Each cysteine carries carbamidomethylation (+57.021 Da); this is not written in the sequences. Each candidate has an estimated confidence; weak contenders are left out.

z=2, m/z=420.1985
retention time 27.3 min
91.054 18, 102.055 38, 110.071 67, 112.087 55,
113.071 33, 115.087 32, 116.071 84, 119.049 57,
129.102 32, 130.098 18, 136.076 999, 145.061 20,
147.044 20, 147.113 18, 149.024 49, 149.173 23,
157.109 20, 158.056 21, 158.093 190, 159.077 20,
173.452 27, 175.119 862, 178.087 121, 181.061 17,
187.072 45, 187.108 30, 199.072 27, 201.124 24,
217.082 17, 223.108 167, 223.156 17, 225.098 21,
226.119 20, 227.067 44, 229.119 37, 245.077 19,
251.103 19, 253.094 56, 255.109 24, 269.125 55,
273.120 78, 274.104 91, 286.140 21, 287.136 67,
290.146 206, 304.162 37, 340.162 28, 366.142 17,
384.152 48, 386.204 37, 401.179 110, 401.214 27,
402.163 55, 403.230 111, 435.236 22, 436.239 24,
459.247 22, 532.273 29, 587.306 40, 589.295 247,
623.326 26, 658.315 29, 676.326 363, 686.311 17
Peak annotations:
* 102.055 = E immonium
* 112.087 = R-NH3 immonium
* 136.076 = Y immonium
* 145.061 = int. SG
* 157.109 = y1-H2O
* 158.093 = y1-NH3
* 159.077 = int. GE-CO
* 175.119 = y1
* 187.072 = int. GE
* 201.124 = int. EV-CO
* 223.108 = a2
* 229.119 = int. EV
* 251.103 = b2
* 274.104 = int. SGE
* 286.140 = int. GEV
* 287.136 = y2-NH3
* 304.162 = y2
* 386.204 = y3-NH3
* 403.230 = y3
* 532.273 = y4
* 589.295 = y5
* 658.315 = y6-H2O
* 676.326 = y6
Possible peptides:
1) YSGEVER (confident)
Precursor mass error: +0.4 ppm
Intensity explained: 68%
Bonds covered: 6 of 6
Precursor neutral mass: 838.382 Da
Order not fixed by the main ion series: none

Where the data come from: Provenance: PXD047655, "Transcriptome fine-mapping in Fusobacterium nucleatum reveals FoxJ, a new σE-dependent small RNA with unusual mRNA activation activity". Sample organism: Fusobacterium nucleatum subsp. nucleatum ATCC 23726. The sample: strain: ATCC 23726; material: cells; genome: NZ_CP028109.1. The peptides come from proteins digested with trypsin. Fragmentation: HCD; instrument: Orbitrap Fusion.